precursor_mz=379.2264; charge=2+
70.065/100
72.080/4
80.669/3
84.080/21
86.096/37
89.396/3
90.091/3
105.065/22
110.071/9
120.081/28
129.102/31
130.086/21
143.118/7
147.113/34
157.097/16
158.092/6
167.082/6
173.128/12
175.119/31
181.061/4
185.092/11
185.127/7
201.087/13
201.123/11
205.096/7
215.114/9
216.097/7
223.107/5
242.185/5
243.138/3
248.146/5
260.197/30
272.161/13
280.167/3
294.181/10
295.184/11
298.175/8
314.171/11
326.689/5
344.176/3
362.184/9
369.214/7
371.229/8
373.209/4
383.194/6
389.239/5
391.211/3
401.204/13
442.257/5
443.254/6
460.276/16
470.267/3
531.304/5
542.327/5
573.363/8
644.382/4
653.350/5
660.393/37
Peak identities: y1+ (147.113), y2+ (260.197), y3+ (389.239), y4+ (460.276), y5+ (573.363), y6+ (660.393), b2+ (185.092), b3+ (298.175), b4+ (369.214), y1-H2O+ (129.102), y1-NH3+ (130.086), y2-H2O+ (242.185), y3-H2O+ (371.229), y4-NH3+ (443.254), b2-H2O+ (167.082), b3-H2O+ (280.167), a2+ (157.097), SL-CO internal (173.128), LA internal (185.127), AE internal (201.087), SL internal (201.123), SLA internal (272.161), LAE internal (314.171), SLAE internal (401.204), immonium P (70.065), immonium K-NH3 (84.080), immonium L/I (86.096)
What it could be:
  PSLAELK (confidence 90%)
Formula: C34H60N8O11; Intensity explained: 67%; Measured neutral mass: 756.438 Da; Stretches of unproven order: none

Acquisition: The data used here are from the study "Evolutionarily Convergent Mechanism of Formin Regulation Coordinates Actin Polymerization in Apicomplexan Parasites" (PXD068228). Taxonomy: Toxoplasma gondii ME49. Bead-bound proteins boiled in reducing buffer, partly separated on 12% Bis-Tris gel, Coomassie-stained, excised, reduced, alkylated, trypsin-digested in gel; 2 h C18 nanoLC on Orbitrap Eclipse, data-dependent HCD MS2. The sample: strain: ME49; extract: in-gel tryptic digest. Proteins were cut into peptides with trypsin. Acquired on Orbitrap Eclipse.